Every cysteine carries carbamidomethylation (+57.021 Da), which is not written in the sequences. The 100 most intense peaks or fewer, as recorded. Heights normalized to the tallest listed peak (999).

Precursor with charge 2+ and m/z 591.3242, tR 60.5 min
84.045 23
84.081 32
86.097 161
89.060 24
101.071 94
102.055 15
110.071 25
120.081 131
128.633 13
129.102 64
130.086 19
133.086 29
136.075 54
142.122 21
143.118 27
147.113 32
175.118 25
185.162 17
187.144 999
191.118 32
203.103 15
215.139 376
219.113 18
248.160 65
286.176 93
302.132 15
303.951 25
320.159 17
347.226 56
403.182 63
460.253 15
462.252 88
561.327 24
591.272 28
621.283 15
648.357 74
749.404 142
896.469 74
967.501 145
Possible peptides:
* TLAFTSVDVTK: 0.99
Mods: none
Chemical formula: C53H88N12O18
Theoretical neutral mass: 1180.6340 Da
Cleavages seen: 9 of 10
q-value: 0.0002
Protein: Thioesterase domain-containing protein (ACOT13, A0ABI7ZDU6)
Position in protein: 112-122
Organism: Felis catus
Interpreted peaks:
84.081,Imm-K-NH3
86.097,Imm-L/I
120.081,Imm-F
129.102,y1-H2O
130.086,y1-NH3
147.113,y1
187.144,a2
191.118,internal AF-CO
215.139,b2
219.113,internal AF
248.160,y2
286.176,b3
302.132,internal SVD
320.159,internal AFT
347.226,y3
403.182,internal TSVD
462.252,y4
561.327,y5
648.357,y6
749.404,y7
896.469,y8
967.501,y9

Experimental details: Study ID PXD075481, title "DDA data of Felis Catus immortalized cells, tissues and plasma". The material is from Felis catus. The sample: material: brain tissue; health: healthy. Protein digestion was performed with trypsin. The fragmentation method was HCD, and the measurements were made on Q Exactive HF.